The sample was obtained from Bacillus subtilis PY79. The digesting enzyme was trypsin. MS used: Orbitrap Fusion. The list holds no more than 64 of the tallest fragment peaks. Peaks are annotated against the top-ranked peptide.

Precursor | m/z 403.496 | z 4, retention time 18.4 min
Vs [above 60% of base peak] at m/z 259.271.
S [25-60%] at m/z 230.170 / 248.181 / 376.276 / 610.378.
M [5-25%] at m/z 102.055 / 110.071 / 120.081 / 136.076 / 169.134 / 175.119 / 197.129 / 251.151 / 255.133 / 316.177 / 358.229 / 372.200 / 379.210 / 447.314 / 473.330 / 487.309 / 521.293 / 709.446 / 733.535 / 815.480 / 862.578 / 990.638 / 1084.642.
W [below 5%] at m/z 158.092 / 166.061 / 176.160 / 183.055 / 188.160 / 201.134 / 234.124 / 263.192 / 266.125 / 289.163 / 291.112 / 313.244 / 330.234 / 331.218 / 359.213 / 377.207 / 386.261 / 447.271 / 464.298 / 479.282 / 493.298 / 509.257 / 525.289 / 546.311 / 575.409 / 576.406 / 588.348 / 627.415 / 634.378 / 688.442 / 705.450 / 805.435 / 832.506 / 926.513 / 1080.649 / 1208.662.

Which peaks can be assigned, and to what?
376.276  y1+
733.535  y2+
862.578  y3+
990.638  y4+
251.151  b2+
379.210  b3+
487.309  y4-NH3++
102.055  E immonium
110.071  H immonium
230.170  tag ion

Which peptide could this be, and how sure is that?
{"IHQIEQEK(tmt)K(tmt)": "99%"}